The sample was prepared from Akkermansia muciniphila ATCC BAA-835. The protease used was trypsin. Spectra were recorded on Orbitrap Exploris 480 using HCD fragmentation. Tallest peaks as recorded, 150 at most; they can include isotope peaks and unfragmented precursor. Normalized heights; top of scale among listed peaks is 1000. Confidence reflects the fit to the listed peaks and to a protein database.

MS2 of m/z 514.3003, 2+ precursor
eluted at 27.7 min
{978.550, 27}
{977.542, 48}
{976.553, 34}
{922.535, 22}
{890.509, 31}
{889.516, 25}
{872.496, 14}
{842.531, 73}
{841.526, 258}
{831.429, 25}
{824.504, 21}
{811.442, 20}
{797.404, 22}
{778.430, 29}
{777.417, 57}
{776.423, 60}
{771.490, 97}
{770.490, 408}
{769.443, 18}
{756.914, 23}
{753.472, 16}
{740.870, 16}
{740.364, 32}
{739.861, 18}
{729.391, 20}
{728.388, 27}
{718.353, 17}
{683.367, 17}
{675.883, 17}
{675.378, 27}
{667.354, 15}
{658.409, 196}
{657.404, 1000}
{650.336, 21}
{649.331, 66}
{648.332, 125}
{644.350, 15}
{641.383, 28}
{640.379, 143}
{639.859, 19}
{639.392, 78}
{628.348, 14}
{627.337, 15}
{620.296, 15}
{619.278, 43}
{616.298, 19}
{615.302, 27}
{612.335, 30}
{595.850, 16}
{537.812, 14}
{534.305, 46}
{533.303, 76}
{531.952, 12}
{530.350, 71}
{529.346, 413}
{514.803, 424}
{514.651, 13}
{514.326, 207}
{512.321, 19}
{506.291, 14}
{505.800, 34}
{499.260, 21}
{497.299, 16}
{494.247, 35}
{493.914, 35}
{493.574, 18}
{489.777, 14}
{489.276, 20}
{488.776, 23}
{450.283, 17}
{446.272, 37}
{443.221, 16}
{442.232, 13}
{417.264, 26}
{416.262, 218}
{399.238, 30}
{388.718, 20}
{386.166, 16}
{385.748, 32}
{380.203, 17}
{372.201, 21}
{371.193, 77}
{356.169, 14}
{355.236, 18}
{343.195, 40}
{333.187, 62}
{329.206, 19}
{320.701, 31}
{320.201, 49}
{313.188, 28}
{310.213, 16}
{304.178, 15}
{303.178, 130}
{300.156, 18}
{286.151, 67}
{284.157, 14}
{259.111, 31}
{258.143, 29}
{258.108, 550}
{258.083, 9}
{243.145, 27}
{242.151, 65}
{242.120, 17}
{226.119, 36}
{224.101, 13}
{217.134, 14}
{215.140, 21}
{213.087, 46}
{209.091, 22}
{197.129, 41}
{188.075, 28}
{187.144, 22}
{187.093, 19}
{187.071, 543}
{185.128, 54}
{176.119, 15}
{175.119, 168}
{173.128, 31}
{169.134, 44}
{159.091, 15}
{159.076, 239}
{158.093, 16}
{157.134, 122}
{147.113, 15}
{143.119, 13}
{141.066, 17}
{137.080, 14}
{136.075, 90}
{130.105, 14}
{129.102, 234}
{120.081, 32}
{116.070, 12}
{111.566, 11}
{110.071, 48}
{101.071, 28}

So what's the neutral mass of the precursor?
1026.586 Da, obtained as 2 × (m/z − 1.00728).

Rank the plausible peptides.
#1 DAAIQLLQR 99%

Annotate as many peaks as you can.
101.071	immonium Q
157.134	int(AI-CO)
158.093	y1-NH3
159.076	a2
175.119	y1
185.128	int(AI)
187.071	b2
188.075	b2 13C
242.151	int(IQ)
258.108	b3
259.111	b3 13C
286.151	y2-NH3
303.178	y2
304.178	y2 13C
313.188	int(AIQ)
329.206	y5^2
343.195	a4
355.236	int(IQL)
371.193	b4
385.748	y6^2
399.238	y3-NH3
416.262	y3
417.264	y3 13C
512.321	y4-NH3
529.346	y4
530.350	y4 13C
612.335	b6
640.379	y5-NH3
641.383	y5-NH3 13C
657.404	y5
658.409	y5 13C
770.490	y6
771.490	y6 13C
824.504	y7-NH3
841.526	y7
842.531	y7 13C
Likely co-fragmented peptide: NKFHALVNKYASTLSIKDSLSAR (5+, m/z 513.49): b2 243.145, y3 333.187, y4 446.272, y5 533.303, y6 648.332, y7 776.423, y8 889.516